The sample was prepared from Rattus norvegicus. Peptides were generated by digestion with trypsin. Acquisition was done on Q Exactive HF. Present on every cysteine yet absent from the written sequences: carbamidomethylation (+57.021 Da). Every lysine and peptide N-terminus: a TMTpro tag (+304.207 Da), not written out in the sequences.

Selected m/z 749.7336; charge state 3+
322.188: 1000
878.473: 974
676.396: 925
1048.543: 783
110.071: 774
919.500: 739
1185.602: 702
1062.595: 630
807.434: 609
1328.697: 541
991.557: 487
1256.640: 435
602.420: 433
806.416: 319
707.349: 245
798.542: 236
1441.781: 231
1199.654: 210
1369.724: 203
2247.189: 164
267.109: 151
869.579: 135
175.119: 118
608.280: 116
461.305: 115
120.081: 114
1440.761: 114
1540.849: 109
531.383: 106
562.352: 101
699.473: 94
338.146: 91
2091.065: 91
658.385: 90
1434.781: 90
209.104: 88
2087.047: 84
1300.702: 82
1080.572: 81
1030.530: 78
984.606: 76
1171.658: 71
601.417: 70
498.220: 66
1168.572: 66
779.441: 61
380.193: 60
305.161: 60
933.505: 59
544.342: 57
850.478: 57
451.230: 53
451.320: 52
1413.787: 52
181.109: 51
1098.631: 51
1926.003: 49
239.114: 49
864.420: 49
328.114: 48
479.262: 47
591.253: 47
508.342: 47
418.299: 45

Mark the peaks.
110.071 = imm H, 120.081 = imm F, 175.119 = y1, 181.109 = internal AH-CO, 209.104 = internal AH, 239.114 = internal HE-CO, 267.109 = internal HE, 305.161 = y2-NH3, 322.188 = y2, 338.146 = internal AHE, 380.193 = internal HEI, 451.230 = internal LAHE, 461.305 = b2, 479.262 = internal HEIV, 544.342 = b3-H2O, 562.352 = b3, 591.253 = y5-NH3, 608.280 = y5, 658.385 = b4-H2O, 676.396 = b4, 707.349 = y6, 779.441 = a5, 806.416 = y7, 807.434 = b5, 850.478 = a6, 878.473 = b6, 919.500 = y8, 991.557 = b7, 1030.530 = y9-H2O, 1048.543 = y9, 1062.595 = b8, 1168.572 = y10-NH3, 1171.658 = a9, 1185.602 = y10, 1199.654 = b9, 1256.640 = y11, 1300.702 = a10, 1328.697 = b10, 1369.724 = y12, 1413.787 = a11, 1440.761 = y13, 1441.781 = b11, 1540.849 = b12, 1926.003 = b16, 2247.189 = parent

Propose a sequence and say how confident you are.
* GVTNMALAHEIVVNGDFR - very strong

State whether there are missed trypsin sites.
None present.

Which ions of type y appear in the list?
y1, y2, y5, y6, y7, y8, y9, y10, y11, y12 and y13.

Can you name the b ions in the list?
b2, b3, b4, b5, b6, b7, b8, b9, b10, b11, b12 and b16.